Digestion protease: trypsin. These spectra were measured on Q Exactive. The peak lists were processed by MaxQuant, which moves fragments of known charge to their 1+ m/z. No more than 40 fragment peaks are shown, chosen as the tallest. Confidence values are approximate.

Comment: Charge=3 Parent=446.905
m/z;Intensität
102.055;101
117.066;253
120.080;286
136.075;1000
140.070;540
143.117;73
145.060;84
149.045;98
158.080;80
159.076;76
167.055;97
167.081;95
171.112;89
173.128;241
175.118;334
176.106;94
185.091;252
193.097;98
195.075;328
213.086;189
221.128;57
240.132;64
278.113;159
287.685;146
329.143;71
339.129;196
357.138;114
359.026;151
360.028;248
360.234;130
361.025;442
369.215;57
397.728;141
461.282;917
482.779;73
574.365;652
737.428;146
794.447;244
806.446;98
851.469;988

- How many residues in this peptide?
  A total of 12 residues.

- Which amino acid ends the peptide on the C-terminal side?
  Arginine [R].

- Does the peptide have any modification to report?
  The answer is yes: carbamidomethylation on K11.

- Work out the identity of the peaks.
  175.118: y1 +R | 360.234: y2 +K[Carbamidomethyl] | 461.282: y3 +T | 574.365: y4 +I | 287.685: y4++ | 737.428: y5 +Y | 369.215: y5++ | 794.447: y6 +G | 397.728: y6++ | 851.469: y7 +G | 482.779: y8++ +L | 213.086: b2-H2O | 357.138: b4-H2O | 102.055: a1 | 117.066: int. GS-CO | 143.117: int. LG-CO | 145.060: int. GS | 159.076: int. TG | 171.112: int. LG | 278.113: int. GGY | 136.075: Y immonium

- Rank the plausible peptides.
  ETGSLGGYITK[Carbamidomethyl]R
Probability: 90%

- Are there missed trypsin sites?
  None.

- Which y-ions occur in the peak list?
  y1, y2, y3, y4, y5, y6, y7 and y8.

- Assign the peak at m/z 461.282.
  Peak m/z 461.282 -> y3: the last 3 residues (TKR), charge 1+.